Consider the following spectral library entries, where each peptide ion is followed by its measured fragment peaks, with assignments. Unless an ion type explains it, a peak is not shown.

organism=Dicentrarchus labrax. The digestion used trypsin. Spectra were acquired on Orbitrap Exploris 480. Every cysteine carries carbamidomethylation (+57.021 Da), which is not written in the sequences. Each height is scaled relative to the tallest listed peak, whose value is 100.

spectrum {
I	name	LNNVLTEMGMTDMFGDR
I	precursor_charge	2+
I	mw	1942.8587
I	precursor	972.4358
120.08   21.0 = F immonium
175.12   31.2 = y1
186.12   17.3 = internal-NV-CO
197.13   7.6 = internal-LT-H2O
211.11   6.3 = b2-NH3
213.16   5.8 = internal-VL
214.12   11.7 = internal-NV
215.14   6.1 = internal-LT
228.13   54.5 = b2
229.09   16.8 = internal-NN
325.15   7.2 = b3-NH3
327.20   6.0 = internal-NVL
328.16   20.9 = internal-NNV
342.18   68.2 = b3
347.17   9.2 = y3
413.25   24.0 = a4
424.22   9.8 = b4-NH3
441.25   31.1 = b4
494.23   8.3 = y4
625.28   29.8 = y5
740.30   10.4 = y6
841.35   18.2 = y7
1029.41   66.7 = y9
1160.45   57.5 = y10
1289.49   41.8 = y11
1390.55   100.0 = y12
1485.63   8.2 = y13-H2O
1486.61   6.6 = y13-NH3
1503.63   91.2 = y13
1602.70   11.0 = y14
}
Confidence in the match: near certain, 99%

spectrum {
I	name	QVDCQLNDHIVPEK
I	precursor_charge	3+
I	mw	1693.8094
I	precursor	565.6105
129.10   24.5 = y1-H2O
130.09   25.5 = y1-NH3
133.04   14.1 = C(cam) immonium
147.11   42.2 = y1
199.11   8.9 = internal-PE-CO
200.14   36.2 = a2
210.12   6.5 = b2-H2O
211.11   18.8 = b2-NH3
227.10   21.4 = internal-PE
228.13   4.5 = b2
248.07   5.2 = internal-DC-CO
258.14   5.2 = y2-H2O
276.06   11.5 = internal-DC
276.16   7.6 = y2
289.10   6.7 = internal-CQ
325.15   4.9 = b3-H2O
326.13   11.6 = b3-NH3
343.16   4.7 = b3
355.20   5.6 = y3-H2O
361.71   11.4 = y6 2+
373.21   100.0 = y3
404.12   8.1 = internal-DCQ
419.22   4.8 = y7 2+
472.28   20.3 = y4
476.25   13.3 = y8 2+
480.22   6.8 = internal-LNDH
532.79   17.3 = y9 2+
546.73   33.8 = b9-H2O 2+
559.61   29.9 = parent-H2O 3+
585.36   9.0 = y5
587.82   7.0 = y10-H2O 2+
588.31   20.3 = y10-NH3 2+
596.82   6.6 = y10 2+
603.27   16.7 = b10-H2O 2+
613.24   7.1 = b5-H2O
652.81   13.9 = b11-H2O 2+
676.83   4.6 = y11 2+
722.42   8.1 = y6
734.35   9.9 = y12 2+
837.46   5.2 = y7
951.49   13.5 = y8
955.40   10.3 = b8-H2O
1064.58   7.1 = y9
1092.45   4.1 = b9-H2O
}
Confidence in the match: near certain, 99%

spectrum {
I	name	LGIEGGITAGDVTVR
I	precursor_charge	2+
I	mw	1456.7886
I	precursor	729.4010
143.12   100.0 = a2
171.11   44.1 = b2
284.20   11.5 = b3
717.39   18.0 = y7
818.44   48.4 = y8
931.52   11.6 = y9
988.55   17.4 = y10
1045.56   45.9 = y11
1174.60   25.6 = y12
}
Confidence in the match: near certain, 99%

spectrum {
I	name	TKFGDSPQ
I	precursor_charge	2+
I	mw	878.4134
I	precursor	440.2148
120.08   17.5 = F immonium
130.05   14.2 = y1-NH3
147.08   43.5 = y1
212.14   8.4 = b2-H2O
226.12   4.1 = y2-H2O
227.10   19.3 = y2-NH3
230.15   21.2 = b2
244.13   100.0 = y2
320.12   3.7 = internal-FGD
331.16   9.5 = y3
377.22   6.3 = b3
407.16   9.4 = internal-FGDS
434.24   3.5 = b4
549.27   3.9 = b5
618.29   13.2 = b6-H2O
636.30   22.9 = b6
778.38   3.8 = y7
}
Confidence in the match: near certain, 99%